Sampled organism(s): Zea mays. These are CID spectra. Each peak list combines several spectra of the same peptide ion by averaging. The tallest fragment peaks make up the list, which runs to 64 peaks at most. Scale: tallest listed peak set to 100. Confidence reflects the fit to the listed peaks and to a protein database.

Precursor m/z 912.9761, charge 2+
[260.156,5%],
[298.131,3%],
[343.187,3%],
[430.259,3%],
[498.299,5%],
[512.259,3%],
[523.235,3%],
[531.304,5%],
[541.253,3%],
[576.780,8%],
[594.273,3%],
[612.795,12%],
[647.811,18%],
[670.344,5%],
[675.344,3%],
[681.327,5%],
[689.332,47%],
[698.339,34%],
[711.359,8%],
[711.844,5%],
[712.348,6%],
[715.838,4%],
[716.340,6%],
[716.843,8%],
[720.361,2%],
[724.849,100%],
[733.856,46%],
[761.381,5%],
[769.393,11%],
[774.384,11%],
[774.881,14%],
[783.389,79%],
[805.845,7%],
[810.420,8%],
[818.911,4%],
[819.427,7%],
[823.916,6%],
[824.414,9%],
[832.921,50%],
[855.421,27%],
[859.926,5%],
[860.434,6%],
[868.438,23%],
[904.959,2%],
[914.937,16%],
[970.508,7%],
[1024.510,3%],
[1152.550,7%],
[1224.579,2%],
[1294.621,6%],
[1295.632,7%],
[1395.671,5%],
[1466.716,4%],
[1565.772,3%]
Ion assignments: 260.16 is y3 +VAA; 430.26 is y5 +AV; 531.30 is y6 +T; 970.51 is y11; 498.30 is b4; 670.34 is b6 +GD; 855.42 is b8 +NA; 512.26 is b10(2+) +PA; 1152.55 is b11 +E; 576.78 is b11(2+); 1294.62 is b13 +AA; 647.81 is b13(2+); 1395.67 is b14 +T; 698.34 is b14(2+); 1466.72 is b15 +A; 733.86 is b15(2+); 1565.77 is b16 +V; 783.39 is b16(2+); 832.92 is b17(2+) +V; 868.44 is b18(2+) +A; 689.33 is b14-H2O(2+); 724.85 is b15-H2O(2+); 774.38 is b16-H2O(2+); 774.88 is b16-NH3(2+); 823.92 is b17-H2O(2+); 824.41 is b17-NH3(2+); 859.93 is b18-NH3(2+); 298.13 is internal PAE; 343.19 is internal ATAV; 541.25 is internal PAEAAT; 860.43 is b18-NH3(2+) iso1; 1295.63 is b13 iso1
Candidate: RELVGDNAPAEAATAVVAA
Estimated confidence: firm, 99%
Not ruled out: none in contention
Intensity explained: 81%
Bonds covered: 11 of 18